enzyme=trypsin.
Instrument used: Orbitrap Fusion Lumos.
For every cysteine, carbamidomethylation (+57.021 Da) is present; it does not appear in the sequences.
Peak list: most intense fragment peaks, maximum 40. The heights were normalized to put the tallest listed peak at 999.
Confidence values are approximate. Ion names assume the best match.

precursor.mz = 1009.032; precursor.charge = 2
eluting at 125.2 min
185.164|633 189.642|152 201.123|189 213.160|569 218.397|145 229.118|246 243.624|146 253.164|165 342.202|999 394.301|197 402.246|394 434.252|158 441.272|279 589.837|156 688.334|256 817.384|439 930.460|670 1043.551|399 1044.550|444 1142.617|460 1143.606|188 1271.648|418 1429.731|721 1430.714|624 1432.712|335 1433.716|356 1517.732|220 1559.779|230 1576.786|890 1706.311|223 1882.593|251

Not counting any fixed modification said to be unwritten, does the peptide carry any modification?
No reportable modification.

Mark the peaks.
402.25 y3 +INR, 688.33 y6 +NGD, 817.38 y7 +E, 930.46 y8 +L, 1043.55 y9 +L, 1142.62 y10 +V, 1271.65 y11 +E, 1429.73 y13 +GT, 1576.79 y14 +F, 213.16 b2 +IV, 342.20 b3 +E, 441.27 b4 +V, 1559.78 y14-17, 185.16 a2, 201.12 VE-28 internal, 229.12 VE internal, 1044.55 y9 M+1

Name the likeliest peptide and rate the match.
#1 IVEVFGTEVLLENGDINR 0.99

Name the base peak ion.
That's b3 at m/z 342.202, in other words the first 3 residues (IVE), charge 1+.

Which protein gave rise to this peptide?
Dephospho-CoA kinase domain-containing protein (DCAKD, Q8WVC6), residues 49 to 66.